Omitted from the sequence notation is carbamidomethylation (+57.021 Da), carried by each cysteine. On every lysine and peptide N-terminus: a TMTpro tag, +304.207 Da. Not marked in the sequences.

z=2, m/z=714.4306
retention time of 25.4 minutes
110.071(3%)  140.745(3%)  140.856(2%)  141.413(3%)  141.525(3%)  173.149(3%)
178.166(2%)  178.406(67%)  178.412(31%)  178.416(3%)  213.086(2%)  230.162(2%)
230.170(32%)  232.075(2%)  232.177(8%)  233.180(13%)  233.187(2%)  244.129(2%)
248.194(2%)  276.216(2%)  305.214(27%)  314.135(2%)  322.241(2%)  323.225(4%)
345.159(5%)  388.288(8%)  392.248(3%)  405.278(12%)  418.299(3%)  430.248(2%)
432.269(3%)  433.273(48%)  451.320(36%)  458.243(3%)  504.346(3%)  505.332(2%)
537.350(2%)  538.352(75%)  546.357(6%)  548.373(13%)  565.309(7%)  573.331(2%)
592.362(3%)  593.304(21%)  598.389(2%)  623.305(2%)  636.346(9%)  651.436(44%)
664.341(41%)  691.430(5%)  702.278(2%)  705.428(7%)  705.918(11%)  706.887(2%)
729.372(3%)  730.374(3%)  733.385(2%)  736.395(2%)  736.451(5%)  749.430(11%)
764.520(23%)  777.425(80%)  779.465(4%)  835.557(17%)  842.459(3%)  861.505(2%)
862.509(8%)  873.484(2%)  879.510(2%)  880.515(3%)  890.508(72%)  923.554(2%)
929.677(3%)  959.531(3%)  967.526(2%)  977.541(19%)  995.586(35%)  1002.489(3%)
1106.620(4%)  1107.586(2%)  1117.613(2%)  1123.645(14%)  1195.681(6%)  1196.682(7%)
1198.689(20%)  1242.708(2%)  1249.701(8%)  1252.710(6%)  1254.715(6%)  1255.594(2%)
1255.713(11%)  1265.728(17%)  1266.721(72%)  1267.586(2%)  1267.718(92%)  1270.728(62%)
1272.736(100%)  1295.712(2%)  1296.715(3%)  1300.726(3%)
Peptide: QCALISK [0.90] or QCALLSK [0.05]
PTMs: only the fixed ones; Elemental formula: C50[13C]14H112N12[15N]4O17S; Bonds covered: 6 of 6; Observed mass: 1426.847 Da
Annotated peaks, assuming the first: 777.43 = b(4)+; 538.35 = y(2)+; 890.51 = b(5)+; 433.27 = b(1)+; 651.44 = y(3)+; 664.34 = b(3)+; 451.32 = y(1)+; 995.59 = y(6)+; 305.21 = tag ion; 764.52 = y(4)+; 593.30 = b(2)+; 977.54 = b(6)+; 835.56 = y(5)+; 405.28 = a(1)+; 749.43 = a(4)+; 705.92 = precursor-NH3++; 636.35 = a(3)+; 862.51 = a(5)+; 565.31 = a(2)+; 705.43 = precursor-H2O++; 345.16 = int. CAL; 458.24 = int. CALI; 959.53 = b(6)-H2O+; 232.08 = int. CA; 873.48 = b(5)-NH3+

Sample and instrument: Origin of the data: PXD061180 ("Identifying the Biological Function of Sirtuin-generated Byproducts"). The sample was prepared from Homo sapiens. Sample details: strain: HCT116; material: cell lysate; extract: soluble fraction after 48-58 °C heat gradient; multiplexed treatments: water control, O-acetyl-ADP-ribose, ADP-ribose, nicotinamide, NAD, AMP (1 mM each). Protease used: trypsin. Instrument: Orbitrap Fusion Lumos; fragmentation: HCD.